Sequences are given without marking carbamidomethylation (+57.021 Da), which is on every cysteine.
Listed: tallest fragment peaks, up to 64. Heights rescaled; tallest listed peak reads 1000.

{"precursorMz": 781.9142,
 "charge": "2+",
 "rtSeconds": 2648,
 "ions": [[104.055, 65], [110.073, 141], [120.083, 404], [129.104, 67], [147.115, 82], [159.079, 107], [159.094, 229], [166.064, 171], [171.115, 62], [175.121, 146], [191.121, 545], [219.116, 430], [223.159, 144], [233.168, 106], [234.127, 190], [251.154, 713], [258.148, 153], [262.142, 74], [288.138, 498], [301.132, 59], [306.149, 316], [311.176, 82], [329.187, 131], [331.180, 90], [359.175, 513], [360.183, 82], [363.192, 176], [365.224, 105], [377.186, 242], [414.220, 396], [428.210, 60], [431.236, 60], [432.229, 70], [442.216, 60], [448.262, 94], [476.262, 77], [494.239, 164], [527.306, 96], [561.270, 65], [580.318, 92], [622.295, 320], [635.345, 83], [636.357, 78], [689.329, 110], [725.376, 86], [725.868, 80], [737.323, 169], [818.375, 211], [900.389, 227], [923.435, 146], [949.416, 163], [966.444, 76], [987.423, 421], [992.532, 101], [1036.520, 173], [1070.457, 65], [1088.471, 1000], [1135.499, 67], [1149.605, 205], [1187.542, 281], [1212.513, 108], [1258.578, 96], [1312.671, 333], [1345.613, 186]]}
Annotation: H immonium = 110.073, y1+ = 175.121, a2+ = 223.159, b2+ = 251.154, b3+ = 414.220, b4+ = 527.306, y4+ = 580.318, y11++ = 725.376, y7+ = 923.435, y8+ = 1036.520, y9+ = 1149.605, y10+ = 1312.671
Candidate peptides:
  LHYLINNDYIER, near certain
PTMs: none; Molecular formula: C71H107N19O21; Calculated mass: 1561.7889 Da; Precursor mass error: +16.0 ppm; Explained intensity: 22%; Bond coverage: 7 of 11; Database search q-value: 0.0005
Probable second peptide in the scan: AFSAVTSYDGAMTDK (2+), giving y1+ = 147.115, b2+ = 219.116, y2+ = 262.142, b3+ = 306.149, y3+ = 363.192, b4+ = 377.186, y4+ = 494.239, y6+ = 622.295, y7+ = 737.323, y8+ = 900.389, y9+ = 987.423, y10+ = 1088.471, y11+ = 1187.542, y12+ = 1258.578, y13+ = 1345.613

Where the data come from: Sample details: material: bacterial cells; medium: meat simulation medium; time: exponential growth phase. Cleaved with trypsin. Peptides were fragmented with HCD and the spectra were recorded on Q Exactive HF-X.